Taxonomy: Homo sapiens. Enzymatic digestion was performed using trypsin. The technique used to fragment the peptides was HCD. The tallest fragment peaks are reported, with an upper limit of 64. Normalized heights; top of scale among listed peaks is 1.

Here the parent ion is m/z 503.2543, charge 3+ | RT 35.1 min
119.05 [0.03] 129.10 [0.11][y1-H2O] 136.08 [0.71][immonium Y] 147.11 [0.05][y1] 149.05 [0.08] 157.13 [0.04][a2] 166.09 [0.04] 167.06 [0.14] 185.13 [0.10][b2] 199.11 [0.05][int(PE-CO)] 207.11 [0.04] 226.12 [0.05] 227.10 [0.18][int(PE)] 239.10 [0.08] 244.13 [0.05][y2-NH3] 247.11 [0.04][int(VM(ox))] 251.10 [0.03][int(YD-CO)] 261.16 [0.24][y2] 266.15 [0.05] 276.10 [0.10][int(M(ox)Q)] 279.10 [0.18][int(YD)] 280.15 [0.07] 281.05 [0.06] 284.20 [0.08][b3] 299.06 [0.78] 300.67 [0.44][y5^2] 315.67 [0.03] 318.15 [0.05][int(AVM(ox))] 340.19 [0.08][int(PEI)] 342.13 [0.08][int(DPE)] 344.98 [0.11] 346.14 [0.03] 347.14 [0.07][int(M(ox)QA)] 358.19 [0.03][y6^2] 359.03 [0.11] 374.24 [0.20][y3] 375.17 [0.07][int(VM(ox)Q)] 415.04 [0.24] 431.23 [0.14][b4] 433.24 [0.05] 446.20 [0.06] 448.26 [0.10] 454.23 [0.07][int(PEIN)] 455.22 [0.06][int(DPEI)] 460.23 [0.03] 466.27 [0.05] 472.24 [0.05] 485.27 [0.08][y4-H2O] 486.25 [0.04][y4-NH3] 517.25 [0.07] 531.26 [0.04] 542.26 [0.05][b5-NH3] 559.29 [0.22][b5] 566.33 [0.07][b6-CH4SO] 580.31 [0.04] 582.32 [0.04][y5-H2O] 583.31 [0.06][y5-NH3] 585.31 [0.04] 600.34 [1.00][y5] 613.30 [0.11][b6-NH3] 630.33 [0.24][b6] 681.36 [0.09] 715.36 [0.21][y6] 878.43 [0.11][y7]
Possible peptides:
  LAVM(ox)QAYDPEINK, confident, 99%
Modifications: oxidation on M4 | Theoretical neutral mass: 1506.7388 Da | From protein: E3 ubiquitin-protein ligase TRIM13 (TRIM13, O60858) | Taxon: Homo sapiens | Precursor neutral mass: 1506.741 Da | Stretches of unproven order: L1-A2, P9-E10